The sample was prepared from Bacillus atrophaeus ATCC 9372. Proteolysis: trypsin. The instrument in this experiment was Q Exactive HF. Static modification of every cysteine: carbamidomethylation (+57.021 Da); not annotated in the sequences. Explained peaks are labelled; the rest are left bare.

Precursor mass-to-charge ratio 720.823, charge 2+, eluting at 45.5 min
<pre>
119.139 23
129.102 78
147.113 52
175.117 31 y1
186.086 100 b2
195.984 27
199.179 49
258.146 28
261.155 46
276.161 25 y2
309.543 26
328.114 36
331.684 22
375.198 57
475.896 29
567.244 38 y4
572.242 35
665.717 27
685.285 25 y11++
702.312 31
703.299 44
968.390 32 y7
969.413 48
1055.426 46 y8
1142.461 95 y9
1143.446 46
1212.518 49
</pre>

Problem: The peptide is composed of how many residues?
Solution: Length: 12 residues.

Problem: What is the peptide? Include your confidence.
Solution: ANISSYTHCMTR
Confidence: 0.99

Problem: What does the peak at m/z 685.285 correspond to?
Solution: Ion: y11++. m/z: 685.285. Corresponds to the last 11 residues (NISSYTHCMTR), charge 2+.

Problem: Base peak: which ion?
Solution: mz=186.086; ion=b2; description=the first 2 residues (AN), charge 1+

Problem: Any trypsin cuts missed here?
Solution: No.

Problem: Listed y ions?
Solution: y1, y2, y4, y7, y8, y9 and y11.